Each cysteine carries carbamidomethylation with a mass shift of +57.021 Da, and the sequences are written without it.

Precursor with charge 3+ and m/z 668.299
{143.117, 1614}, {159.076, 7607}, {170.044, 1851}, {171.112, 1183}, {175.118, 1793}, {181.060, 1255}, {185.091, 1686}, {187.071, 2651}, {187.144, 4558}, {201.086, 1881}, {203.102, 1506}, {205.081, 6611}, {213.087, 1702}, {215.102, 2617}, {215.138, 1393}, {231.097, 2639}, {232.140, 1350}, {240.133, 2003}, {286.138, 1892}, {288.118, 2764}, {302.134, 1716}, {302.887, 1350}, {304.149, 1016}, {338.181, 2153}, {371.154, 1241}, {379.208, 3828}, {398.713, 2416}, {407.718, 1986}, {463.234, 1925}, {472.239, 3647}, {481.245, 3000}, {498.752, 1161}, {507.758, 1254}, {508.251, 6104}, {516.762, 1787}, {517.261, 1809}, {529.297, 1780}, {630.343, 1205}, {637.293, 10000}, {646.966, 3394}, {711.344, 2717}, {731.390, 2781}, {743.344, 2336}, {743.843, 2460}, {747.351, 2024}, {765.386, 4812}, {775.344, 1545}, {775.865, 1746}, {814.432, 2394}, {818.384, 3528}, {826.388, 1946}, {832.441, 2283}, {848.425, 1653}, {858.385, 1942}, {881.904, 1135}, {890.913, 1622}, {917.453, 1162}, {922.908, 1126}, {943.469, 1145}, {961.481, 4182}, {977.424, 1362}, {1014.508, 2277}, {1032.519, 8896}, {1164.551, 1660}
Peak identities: 175.118 -> y(1)+ +R, 232.140 -> y(2)+ +G, 379.208 -> y(3)+ +F, 508.251 -> y(4)+ +E, 637.293 -> y(5)+ +E, 765.386 -> y(6)+ +K, 743.344 -> y(12)++, 858.385 -> y(14)++ +TE, 922.908 -> y(15)++ +E, 159.076 -> b(2)+ +SA, 288.118 -> b(3)+ +E, 775.344 -> b(7)+, 977.424 -> b(9)+ +MA, 848.425 -> y(7)-CH4SO+, 1164.551 -> y(10)-CH4SO+, 711.344 -> y(12)-CH4SO++, 826.388 -> y(14)-CH4SO++, 890.913 -> y(15)-CH4SO++, 371.154 -> b(4)-H2O+, 747.351 -> a(7)+, 646.966 -> precursor-CH4SO+++, 302.134 -> AET internal, 743.843 -> y(12)++ iso1
Possible sequences:
#1 SAETEKEMANM[+15.9949]KEEFGR (confidence 0.85)
#2 SAETEKEM[+15.9949]ANMKEEFGR (confidence 0.10)
PTMs: oxidation on M11
Chemical formula: C81H131N23O32S2
Calculated mass: 2001.8772 Da
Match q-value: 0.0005
Taxon: Mus musculus
Observed mass: 2001.875 Da
Order not shown by the fragments: S1-A2, T4-E5, K6-E7, M8-A9, N10-M11

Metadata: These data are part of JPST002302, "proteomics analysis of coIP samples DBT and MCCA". Source species: Mus musculus. Digestion protease: trypsin. Setup: Q Exactive, HCD.